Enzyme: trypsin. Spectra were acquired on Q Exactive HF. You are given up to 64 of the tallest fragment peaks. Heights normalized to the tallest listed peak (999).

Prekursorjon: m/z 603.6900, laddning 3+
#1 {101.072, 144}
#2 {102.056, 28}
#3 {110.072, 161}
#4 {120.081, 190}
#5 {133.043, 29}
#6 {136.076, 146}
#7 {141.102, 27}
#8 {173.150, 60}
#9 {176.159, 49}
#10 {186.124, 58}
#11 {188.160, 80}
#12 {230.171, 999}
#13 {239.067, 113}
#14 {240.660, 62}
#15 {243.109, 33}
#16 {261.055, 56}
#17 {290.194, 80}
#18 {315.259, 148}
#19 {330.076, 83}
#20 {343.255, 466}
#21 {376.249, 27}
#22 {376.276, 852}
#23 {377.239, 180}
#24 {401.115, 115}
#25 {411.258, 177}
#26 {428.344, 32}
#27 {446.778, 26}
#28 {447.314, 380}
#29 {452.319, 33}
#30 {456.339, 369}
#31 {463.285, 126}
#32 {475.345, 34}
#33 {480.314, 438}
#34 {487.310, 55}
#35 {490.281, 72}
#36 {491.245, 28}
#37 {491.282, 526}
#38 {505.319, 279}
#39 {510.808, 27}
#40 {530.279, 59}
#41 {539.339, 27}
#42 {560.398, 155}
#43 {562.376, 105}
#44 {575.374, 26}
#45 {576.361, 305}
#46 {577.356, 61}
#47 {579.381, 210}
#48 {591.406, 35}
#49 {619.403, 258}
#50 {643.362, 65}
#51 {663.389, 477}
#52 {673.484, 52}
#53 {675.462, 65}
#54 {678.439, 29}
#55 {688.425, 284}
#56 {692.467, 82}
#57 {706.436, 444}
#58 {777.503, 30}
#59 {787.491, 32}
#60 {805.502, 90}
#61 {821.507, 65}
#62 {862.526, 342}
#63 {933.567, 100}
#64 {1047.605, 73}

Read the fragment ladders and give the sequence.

Charge 3+ and m/z 603.6900 put the neutral mass of the precursor at 1808.048 Da.

The y series goes from the C-terminus, and its starting value is water plus a proton (19.018):
y1 376.276: +357.258 = K(+229.16)
y2 505.319: +129.043 = E
y3 576.361: +71.042 = A
y4 663.389: +87.028 = S
Step from the final y ion to the whole peptide (MH+): 1145.67 = an unassigned stretch

With a proton (1.007) as the starting point, the b ladder from the N-terminus reads:
b1 343.255: +342.248 = L/I with the terminal +229.16
b2 456.339: +113.084 = L/I
b3 619.403: +163.064 = Y
b4 706.436: +87.033 = S
b5 805.502: +99.066 = V
b6 862.526: +57.024 = G
b7 933.567: +71.041 = A
b8 1047.605: +114.038 = N

Joining the ladders at b 1047.605 and y 663.389: 99.07 = V

Result: (tmt)-LLYSVGANVSAEK(tmt), 1808.045 Da (calculated). Telling L from I takes more than these masses.

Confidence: almost certain, 99%
Matched peaks: 102.06 = Imm-E; 136.08 = Imm-Y; 230.17 = tag ion; 243.11 = int(GAN); 315.26 = a1; 343.26 = b1; 376.28 = y1; 428.34 = a2; 456.34 = b2; 487.31 = y2-H2O; 505.32 = y2; 576.36 = y3; 591.41 = a3; 619.40 = b3; 663.39 = y4; 678.44 = a4; 688.43 = b4-H2O; 706.44 = b4; 787.49 = b5-H2O; 805.50 = b5; 862.53 = b6; 933.57 = b7; 1047.61 = b8
Likely also present: (tmt)-IHVLEAQDLIAK(tmt), charge 3, m/z 603.38; its peaks: 447.31 = y2; 480.31 = b2; 560.40 = y3; 579.38 = b3; 673.48 = y4; 692.47 = b4; 821.51 = b5